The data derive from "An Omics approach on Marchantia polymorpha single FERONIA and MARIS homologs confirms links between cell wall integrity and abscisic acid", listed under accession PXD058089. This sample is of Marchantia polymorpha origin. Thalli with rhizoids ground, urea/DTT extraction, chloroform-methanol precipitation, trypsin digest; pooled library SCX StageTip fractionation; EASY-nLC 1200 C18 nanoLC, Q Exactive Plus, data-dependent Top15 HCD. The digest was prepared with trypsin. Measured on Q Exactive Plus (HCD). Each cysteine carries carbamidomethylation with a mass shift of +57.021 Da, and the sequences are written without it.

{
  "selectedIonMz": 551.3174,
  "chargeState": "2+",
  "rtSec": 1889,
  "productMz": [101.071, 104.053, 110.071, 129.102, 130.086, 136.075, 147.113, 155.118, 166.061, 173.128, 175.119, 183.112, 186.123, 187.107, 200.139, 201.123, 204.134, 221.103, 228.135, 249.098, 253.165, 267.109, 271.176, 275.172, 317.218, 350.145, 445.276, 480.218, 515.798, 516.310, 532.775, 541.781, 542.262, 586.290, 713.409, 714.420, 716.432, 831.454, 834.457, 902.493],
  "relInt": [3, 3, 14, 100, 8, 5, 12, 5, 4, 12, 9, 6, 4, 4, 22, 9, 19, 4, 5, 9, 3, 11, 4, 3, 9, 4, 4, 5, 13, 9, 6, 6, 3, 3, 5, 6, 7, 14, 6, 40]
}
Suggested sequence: AKAN[Deamidated]SLAQLGK
Assignment confidence: secure, 99%
Precursor error: +1.2 ppm | Cleavages seen: 9 of 10 | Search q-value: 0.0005 | Organism: Marchantia polymorpha
Assigned peaks:
y1 +K: 147.113
y2 +G: 204.134
y3 +L: 317.218
y4 +Q: 445.276
y5 +A: 516.310
y7 +SL: 716.432
y8 +N[Deamidated]: 831.454
y9 +A: 902.493
y10++ +K: 515.798
b2 +AK: 200.139
b3 +A: 271.176
y1-H2O: 129.102
y1-NH3: 130.086
y2-H2O: 186.123
y2-NH3: 187.107
b2-NH3: 183.112
b3-H2O: 253.165
int. SL-CO: 173.128
int. SL: 201.123
immonium Q: 101.071